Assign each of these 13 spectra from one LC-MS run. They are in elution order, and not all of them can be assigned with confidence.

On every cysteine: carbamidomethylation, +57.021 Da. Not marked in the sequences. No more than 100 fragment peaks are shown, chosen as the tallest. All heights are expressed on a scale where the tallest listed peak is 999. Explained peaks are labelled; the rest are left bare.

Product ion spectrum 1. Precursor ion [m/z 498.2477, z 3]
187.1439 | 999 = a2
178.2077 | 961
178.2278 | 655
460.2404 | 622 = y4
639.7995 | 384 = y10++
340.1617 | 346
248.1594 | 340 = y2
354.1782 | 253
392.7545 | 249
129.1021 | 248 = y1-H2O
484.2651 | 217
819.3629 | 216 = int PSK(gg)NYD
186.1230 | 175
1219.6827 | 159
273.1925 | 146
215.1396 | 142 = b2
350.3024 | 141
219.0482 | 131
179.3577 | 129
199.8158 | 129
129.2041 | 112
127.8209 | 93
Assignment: TLPSK(gg)NYDPDTK
Est. probability: 90%
Close rivals: -
Mass error: +0.5 ppm | Protein: SWI/SNF-related matrix-associated actin-dependent regulator of chromatin subfamily A-like protein 1 (SMARCAL1, Q9NZC9) | Position in protein: 264-275 | Order not shown by the fragments: T1-L2, P3-D8, P9-D10, T11-K12

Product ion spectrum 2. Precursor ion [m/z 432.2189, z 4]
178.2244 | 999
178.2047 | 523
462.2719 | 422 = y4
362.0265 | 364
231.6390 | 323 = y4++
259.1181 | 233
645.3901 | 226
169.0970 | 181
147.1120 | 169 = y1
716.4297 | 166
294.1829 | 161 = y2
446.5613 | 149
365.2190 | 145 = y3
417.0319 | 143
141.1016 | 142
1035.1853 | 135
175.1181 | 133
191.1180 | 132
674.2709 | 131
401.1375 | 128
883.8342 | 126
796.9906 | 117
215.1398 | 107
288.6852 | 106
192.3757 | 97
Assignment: DK(gg)LGDHQSPATPAFK
Est. probability: 90%
Close rivals: -
Mass error: -1.0 ppm | Protein: Gem-associated protein 5 (GEMIN5, Q8TEQ6) | Position in protein: 1260-1274 | Order not shown by the fragments: D1-T11

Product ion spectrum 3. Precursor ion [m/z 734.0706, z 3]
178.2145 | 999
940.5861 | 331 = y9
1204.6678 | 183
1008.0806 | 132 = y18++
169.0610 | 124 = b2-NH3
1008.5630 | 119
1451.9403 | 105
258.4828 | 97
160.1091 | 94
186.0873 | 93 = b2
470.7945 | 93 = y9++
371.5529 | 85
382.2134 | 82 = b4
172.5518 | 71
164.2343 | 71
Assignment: GQPVSDAK(gg)VYTPSISKPLAK
Est. probability: 60%
Close rivals: -

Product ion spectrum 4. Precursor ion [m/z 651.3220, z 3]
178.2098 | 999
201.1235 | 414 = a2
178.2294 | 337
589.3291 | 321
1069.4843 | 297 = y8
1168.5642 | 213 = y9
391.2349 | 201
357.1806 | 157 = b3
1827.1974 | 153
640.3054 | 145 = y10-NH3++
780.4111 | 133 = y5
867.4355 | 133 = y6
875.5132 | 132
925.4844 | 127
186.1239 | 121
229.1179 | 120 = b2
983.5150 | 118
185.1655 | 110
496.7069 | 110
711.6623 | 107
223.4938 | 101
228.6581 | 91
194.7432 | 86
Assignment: DLQWIQVSDSK(gg)EAYR
Est. probability: 90%
Close rivals: -
Mass error: +0.3 ppm | Protein: Kinesin-like protein KIF20B (KIF20B, Q96Q89) | Position in protein: 314-328 | Order not shown by the fragments: D1-L2, W4-Q6, S8-D9, K11-R15

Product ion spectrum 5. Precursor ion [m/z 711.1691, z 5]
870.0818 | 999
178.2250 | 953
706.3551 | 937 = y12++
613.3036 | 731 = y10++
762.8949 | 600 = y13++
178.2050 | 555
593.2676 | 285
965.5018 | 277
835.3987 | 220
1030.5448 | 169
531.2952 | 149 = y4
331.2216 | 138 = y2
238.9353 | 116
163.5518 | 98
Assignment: LK(gg)ETAENSLKKPVTDCVISVPSFFTDAERR
Est. probability: 20%
Close rivals: LKETAENSLKK(gg)PVTDCVISVPSFFTDAERR, 20%; LKETAENSLK(gg)KPVTDCVISVPSFFTDAERR, 20%
The doubt is over which residue is modified.

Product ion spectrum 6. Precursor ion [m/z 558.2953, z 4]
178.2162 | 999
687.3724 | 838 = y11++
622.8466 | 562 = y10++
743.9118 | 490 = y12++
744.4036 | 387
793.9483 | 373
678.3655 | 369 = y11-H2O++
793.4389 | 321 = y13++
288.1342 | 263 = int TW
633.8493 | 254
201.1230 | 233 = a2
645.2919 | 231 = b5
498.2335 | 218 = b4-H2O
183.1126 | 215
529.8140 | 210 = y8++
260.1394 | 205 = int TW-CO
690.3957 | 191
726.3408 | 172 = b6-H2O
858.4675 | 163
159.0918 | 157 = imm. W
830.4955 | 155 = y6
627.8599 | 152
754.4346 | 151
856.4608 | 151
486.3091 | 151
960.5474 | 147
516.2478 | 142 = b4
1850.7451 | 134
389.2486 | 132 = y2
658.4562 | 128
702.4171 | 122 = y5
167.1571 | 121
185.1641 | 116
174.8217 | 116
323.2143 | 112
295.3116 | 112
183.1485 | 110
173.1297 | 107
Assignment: EVTWEVLEGEVEKEALK(gg)K
Est. probability: 95%
Close rivals: -
Mass error: -0.4 ppm | Protein: Lupus La protein (SSB, P05455) | Position in protein: 300-317 | Order not shown by the fragments: E1-W4, G9-E10, V11-E12, E14-L16, K17-K18

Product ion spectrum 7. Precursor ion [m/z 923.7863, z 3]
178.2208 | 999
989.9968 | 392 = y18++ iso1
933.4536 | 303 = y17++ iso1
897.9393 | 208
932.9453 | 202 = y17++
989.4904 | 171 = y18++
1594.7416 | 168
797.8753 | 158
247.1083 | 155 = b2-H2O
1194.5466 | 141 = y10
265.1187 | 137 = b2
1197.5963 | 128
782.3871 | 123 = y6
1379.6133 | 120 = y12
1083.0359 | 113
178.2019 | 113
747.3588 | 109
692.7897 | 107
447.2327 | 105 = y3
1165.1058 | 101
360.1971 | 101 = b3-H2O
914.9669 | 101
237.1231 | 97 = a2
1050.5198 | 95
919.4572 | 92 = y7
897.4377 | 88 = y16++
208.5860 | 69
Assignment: YTLNNWLATVTLGQAGM(ox)HATYYHK
Est. probability: 90%
Close rivals: -
Mass error: -0.4 ppm | Protein: Mitochondrial import receptor subunit TOM40 homolog (TOMM40, O96008) | Position in protein: 254-277 | Order not shown by the fragments: Y1-T2, L3-W6, T9-L12, G13-Q14, A15-M17, A19-Y21, Y22-K24

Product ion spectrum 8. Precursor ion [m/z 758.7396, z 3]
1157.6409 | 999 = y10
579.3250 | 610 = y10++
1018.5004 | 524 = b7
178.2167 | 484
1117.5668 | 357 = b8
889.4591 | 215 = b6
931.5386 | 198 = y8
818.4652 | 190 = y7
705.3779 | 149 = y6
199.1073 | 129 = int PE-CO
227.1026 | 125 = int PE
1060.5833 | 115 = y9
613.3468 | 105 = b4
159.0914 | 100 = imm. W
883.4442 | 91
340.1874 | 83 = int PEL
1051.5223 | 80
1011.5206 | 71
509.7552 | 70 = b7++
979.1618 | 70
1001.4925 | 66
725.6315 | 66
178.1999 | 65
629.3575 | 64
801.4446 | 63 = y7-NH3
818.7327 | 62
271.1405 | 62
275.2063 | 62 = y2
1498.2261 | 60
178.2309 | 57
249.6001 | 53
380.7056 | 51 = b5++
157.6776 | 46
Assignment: WK(gg)ALFEEVPELLTEAEKK
Est. probability: 99%
Close rivals: -
Mass error: +1.2 ppm | Protein: Bifunctional purine biosynthesis protein ATIC (ATIC, P31939) | Position in protein: 508-525 | Order not shown by the fragments: W1-L4, T13-E16

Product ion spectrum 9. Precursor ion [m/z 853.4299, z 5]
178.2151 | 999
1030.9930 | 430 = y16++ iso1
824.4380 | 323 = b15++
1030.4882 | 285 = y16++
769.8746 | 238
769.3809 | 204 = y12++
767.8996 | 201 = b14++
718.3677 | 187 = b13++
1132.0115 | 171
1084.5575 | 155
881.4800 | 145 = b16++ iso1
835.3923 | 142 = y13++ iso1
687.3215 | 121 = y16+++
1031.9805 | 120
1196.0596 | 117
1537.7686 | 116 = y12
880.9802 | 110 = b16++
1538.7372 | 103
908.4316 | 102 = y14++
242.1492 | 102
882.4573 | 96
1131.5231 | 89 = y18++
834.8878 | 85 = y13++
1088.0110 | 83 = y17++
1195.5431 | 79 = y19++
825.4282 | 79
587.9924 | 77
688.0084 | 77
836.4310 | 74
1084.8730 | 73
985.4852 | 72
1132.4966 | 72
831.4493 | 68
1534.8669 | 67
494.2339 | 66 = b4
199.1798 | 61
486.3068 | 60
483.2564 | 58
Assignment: NHELSGLNKEELAVLLLQSDPFFMPEICK(gg)SYKGEGR
Est. probability: 45%
Close rivals: NHELSGLNKEELAVLLLQSDPFFMPEICKSYK(gg)GEGR, 40%
The doubt is over which residue is modified.
Protein: Zinc finger CCCH-type antiviral protein 1 (ZC3HAV1, Q7Z2W4) | Position in protein: 123-158

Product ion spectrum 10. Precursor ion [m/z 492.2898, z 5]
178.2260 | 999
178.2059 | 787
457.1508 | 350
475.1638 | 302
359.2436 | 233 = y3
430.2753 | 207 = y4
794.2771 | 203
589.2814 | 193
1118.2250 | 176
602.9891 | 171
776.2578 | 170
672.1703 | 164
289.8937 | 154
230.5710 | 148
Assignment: K(gg)LDPELHLDIKVLQSALAAIR
Est. probability: 45%
Close rivals: KLDPELHLDIK(gg)VLQSALAAIR, 15%
The doubt is over which residue is modified.

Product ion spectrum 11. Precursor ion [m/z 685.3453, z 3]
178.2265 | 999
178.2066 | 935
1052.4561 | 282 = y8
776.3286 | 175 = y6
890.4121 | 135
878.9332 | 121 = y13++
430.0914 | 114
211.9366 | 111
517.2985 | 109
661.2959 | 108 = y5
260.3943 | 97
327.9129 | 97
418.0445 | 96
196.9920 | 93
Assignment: (ac)-AALTTLFK(gg)YIDENQDR
Est. probability: 90%
Close rivals: -
Mass error: +1.2 ppm | Protein: Cytosolic non-specific dipeptidase (CNDP2, Q96KP4) | Position in protein: 2-17 | Order not shown by the fragments: A1-L3, T4-K8, Y9-I10, E12-R16

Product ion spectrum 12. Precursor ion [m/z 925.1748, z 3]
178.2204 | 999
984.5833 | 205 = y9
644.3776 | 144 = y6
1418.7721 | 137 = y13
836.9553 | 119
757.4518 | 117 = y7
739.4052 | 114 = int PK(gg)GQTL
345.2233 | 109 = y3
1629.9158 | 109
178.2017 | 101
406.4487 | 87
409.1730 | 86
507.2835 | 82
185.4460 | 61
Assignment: AFSTPK(gg)GQTLPLGFMVNLLALDGLR
Est. probability: 60%
Close rivals: -

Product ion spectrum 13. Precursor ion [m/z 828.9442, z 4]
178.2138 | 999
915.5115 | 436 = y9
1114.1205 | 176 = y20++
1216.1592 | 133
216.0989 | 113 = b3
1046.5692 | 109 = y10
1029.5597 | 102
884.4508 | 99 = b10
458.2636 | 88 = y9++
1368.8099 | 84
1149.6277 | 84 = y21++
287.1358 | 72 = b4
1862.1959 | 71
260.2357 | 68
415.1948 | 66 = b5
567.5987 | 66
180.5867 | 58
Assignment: SGAAQGLAEVMAGLGVEKLEK(gg)LMPEIVATASK
Est. probability: 45%
Close rivals: SGAAQGLAEVMAGLGVEK(gg)LEKLMPEIVATASK, 45%
The doubt is over which residue is modified.
Protein: Stalled ribosome sensor GCN1 (GCN1, Q92616) | Position in protein: 1714-1745

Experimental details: This one is from Homo sapiens. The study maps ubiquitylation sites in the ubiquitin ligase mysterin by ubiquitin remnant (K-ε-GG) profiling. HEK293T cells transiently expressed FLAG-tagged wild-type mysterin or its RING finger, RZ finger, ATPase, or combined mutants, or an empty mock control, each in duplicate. Sample details: strain: HEK293T; material: cells; genotype: mysterin RING finger mutant (H4014N) overexpression; extract: K-ε-GG ubiquitin remnant peptide enrichment. The peptides result from digestion with trypsin. The fragmentation method was HCD, and the measurements were made on Orbitrap Fusion Lumos.